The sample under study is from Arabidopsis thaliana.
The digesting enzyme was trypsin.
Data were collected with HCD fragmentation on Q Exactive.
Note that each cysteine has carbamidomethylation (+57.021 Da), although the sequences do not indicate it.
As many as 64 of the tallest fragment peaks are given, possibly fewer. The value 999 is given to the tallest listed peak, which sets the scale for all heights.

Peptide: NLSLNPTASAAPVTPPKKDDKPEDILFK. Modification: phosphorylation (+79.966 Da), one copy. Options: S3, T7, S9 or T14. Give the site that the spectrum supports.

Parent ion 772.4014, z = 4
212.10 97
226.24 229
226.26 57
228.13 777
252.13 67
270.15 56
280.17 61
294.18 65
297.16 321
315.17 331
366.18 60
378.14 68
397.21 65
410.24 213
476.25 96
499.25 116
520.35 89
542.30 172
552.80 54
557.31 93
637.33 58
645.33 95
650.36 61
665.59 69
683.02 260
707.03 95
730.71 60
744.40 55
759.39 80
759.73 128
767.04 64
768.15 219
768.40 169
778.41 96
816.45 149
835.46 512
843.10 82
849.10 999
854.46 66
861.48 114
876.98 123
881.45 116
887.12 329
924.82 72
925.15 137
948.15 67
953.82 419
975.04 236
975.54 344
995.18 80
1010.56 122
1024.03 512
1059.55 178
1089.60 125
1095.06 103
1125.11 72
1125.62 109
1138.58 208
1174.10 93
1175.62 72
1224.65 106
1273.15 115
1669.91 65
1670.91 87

Modification site T14, peptide NLSLNPTASAAPVT[Phospho]PPKKDDKPEDILFK. With the modification on T14 there is a fit to y17 3+ at 683.02, y17 2+ at 1024.03 and y18 2+ at 1059.55; with it on S9 there is not. Putting the modification on T14 matches y17 3+ at 683.02, y17 2+ at 1024.03 and y20 2+ at 1138.58; putting it on T7 does not. The ions b3 at 315.17, y23 3+ at 849.10 and y17 2+ at 1024.03 fit T14 and not S3.

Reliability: 0.99
Peak identities: 294.18 = y2, 520.35 = y4, 861.48 = y7, 552.80 = y9 2+, 1669.91 = y14, 835.46 = y14 2+, 557.31 = y14 3+, 1024.03 = y17 2+, 683.02 = y17 3+, 1059.55 = y18 2+, 1095.06 = y19 2+, 1138.58 = y20 2+, 759.39 = y20 3+, 1174.10 = y21 2+, 1273.15 = y23 2+, 849.10 = y23 3+, 887.12 = y24 3+, 924.82 = y25 3+, 953.82 = y26 3+, 228.13 = b2, 315.17 = b3, 542.30 = b5, 876.98 = y15-H3PO4 2+, 975.04 = y17-H3PO4 2+, 1010.56 = y18-H3PO4 2+, 1089.60 = y20-H3PO4 2+, 1125.11 = y21-H3PO4 2+, 297.16 = b3-H2O, 410.24 = b4-H2O, 768.15 = precursor-NH3 4+, 212.10 = int(NP), 252.13 = int(PTA-H2O), 270.15 = int(PTA), 378.14 = int(PVT[Phospho]), 499.25 = int(PTASAA), 759.73 = y20 3+ M+1, 768.40 = precursor-NH3 4+ M+1, 925.15 = y25 3+ M+1, 975.54 = y17-H3PO4 2+ M+1, 1125.62 = y21-H3PO4 2+ M+1, 1670.91 = y14 M+1